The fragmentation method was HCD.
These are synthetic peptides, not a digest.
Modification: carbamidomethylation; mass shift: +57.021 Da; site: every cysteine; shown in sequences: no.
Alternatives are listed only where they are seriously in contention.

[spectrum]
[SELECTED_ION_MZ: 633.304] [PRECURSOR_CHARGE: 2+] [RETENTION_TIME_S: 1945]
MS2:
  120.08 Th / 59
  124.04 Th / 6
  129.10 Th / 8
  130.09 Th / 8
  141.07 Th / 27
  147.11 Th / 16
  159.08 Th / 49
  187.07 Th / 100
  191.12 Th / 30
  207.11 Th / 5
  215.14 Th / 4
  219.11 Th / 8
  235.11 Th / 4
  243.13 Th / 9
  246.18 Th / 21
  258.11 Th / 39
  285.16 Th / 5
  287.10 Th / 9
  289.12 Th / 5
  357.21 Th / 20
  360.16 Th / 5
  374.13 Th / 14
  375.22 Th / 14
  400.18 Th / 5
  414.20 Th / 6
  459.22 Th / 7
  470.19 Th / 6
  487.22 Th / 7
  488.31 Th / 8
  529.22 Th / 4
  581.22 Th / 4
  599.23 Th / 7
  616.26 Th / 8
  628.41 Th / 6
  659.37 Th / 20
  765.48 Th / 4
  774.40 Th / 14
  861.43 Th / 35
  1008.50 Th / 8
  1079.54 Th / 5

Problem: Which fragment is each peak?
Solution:
147.11 → y1
246.18 → y2
375.22 → y3
488.31 → y4
659.37 → y6
774.40 → y7
861.43 → y8
1008.50 → y9
1079.54 → y10
187.07 → b2
258.11 → b3
129.10 → y1-H2O
130.09 → y1-NH3
357.21 → y3-H2O
159.08 → a2
191.12 → AF-CO internal
207.11 → FS-CO internal
215.14 → IE-CO internal
219.11 → AF internal
235.11 → FS internal
243.13 → IE internal
285.16 → GNI internal
287.10 → DGN internal
374.13 → SDGN internal
400.18 → DGNI internal
414.20 → GNIE internal
120.08 → immonium F

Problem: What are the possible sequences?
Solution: GEAFSDGNIEVK
Estimated confidence: 99%

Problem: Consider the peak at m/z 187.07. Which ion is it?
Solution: m/z: 187.07 | Ion: b2 | Description: the first 2 residues (GE), charge 1+

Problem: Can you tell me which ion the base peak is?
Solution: m/z 187.07 is due to b2, that is, the first 2 residues (GE), charge 1+.

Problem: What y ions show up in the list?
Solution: y1, y2, y3, y4, y6, y7, y8, y9 and y10.